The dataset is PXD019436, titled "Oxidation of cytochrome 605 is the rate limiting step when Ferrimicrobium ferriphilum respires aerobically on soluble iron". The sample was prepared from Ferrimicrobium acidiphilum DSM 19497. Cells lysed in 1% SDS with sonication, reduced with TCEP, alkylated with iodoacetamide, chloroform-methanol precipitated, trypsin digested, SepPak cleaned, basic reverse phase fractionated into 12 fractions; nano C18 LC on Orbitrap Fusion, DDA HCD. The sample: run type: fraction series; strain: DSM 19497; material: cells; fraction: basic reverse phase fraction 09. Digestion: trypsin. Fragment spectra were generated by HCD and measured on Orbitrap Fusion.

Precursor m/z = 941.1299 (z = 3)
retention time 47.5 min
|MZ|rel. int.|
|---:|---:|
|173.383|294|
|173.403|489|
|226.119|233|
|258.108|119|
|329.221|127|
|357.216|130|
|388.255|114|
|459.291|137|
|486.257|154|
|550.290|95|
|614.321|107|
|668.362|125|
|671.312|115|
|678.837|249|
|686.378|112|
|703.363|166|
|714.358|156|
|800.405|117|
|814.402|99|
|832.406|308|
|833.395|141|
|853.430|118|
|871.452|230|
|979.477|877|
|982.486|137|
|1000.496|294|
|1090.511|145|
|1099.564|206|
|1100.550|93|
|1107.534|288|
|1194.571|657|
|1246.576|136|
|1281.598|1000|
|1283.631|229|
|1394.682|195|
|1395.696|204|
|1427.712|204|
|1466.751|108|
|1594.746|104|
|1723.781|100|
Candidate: ATAIESINAEVQEALSSQFEDQ(deam)AGAIK [98%]
Formula: C120H193N31O47 | Theoretical neutral mass: 2820.3665 Da | Intensity explained: 71% | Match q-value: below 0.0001 | Protein: Polyribonucleotide nucleotidyltransferase (pnp, A0A0D8FYI0) | Position in protein: 289-315 | Organism: Ferrimicrobium acidiphilum
Annotated peaks:
b3-H2O+ 226.119
int. QE 258.108
a4+ 329.221
b4+ 357.216
y4+ 388.255
y5+ 459.291
b5+ 486.257
b7-H2O+ 668.362
b7+ 686.378
y7+ 703.363
y8-H2O+ 814.402
y8+ 832.406
b9+ 871.452
y9+ 979.477
b10-H2O+ 982.486
b10+ 1000.496
y10-NH3+ 1090.511
b11+ 1099.564
y10+ 1107.534
y11+ 1194.571
y12+ 1281.598
y13+ 1394.682
y13+ M+1 1395.696
b14+ 1427.712
y15+ 1594.746